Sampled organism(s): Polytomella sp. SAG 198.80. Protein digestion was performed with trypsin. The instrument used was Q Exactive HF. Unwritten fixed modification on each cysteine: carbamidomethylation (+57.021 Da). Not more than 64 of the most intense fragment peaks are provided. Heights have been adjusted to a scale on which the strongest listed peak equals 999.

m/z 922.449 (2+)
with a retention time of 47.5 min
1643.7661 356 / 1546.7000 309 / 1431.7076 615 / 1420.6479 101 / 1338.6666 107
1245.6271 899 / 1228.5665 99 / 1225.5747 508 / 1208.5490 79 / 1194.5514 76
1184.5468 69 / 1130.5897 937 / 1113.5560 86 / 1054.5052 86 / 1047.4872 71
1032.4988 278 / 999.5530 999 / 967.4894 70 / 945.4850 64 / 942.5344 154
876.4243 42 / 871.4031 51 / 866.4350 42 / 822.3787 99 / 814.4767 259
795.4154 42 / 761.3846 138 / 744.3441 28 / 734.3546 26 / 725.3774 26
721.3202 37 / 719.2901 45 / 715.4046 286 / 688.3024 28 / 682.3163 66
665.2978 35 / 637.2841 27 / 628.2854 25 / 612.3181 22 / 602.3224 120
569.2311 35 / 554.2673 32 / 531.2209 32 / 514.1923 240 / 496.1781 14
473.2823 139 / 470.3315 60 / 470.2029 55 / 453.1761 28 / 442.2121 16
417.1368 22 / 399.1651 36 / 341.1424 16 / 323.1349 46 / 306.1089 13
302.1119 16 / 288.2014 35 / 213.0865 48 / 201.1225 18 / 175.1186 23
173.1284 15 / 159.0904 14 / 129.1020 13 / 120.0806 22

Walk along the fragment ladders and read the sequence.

The neutral mass is 1842.883 Da for the 2+ precursor at m/z 922.449.

The y ions, taken from the C-terminus, build up from water plus a proton (19.018):
y1 175.1186: +156.1008 = R
y2 288.2014: +113.0828 = L/I
y4 473.2823: +185.0809 = a gap that may be A + N, or G + Q (this step gives no order)
y5 602.3224: +129.0401 = E
y6 715.4046: +113.0822 = L/I
y7 814.4767: +99.0721 = V
y8 942.5344: +128.0577 = Q
y9 999.5530: +57.0186 = G
y10 1130.5897: +131.0367 = M
y11 1245.6271: +115.0374 = D
y12 1431.7076: +186.0805 = W
From the final y ion to the whole peptide (MH+): 412.18 = a stretch that the mass alone does not identify

Partial sequence: <412.18>WDMGQVLE<185.0809>LR. Read L as L or I.

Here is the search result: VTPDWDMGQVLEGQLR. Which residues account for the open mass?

VTPD weighs 412.196, for the gap of 412.18.
GQ weighs 185.080, for the gap of 185.0809.
Peptide mass: 1842.893 Da (calculated).

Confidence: 99%
Labelled peaks: 159.09 imm(W); 173.13 a2; 175.12 y1; 201.12 b2; 213.09 internal-PD; 288.20 y2; 302.11 internal-DW; 399.17 internal-PDW; 417.14 internal-DWD; 473.28 y4; 514.19 internal-PDWD; 602.32 y5; 715.40 y6; 814.48 y7; 942.53 y8; 999.55 y9; 1113.56 y10-NH3; 1130.59 y10; 1245.63 y11; 1431.71 y12; 1643.77 y14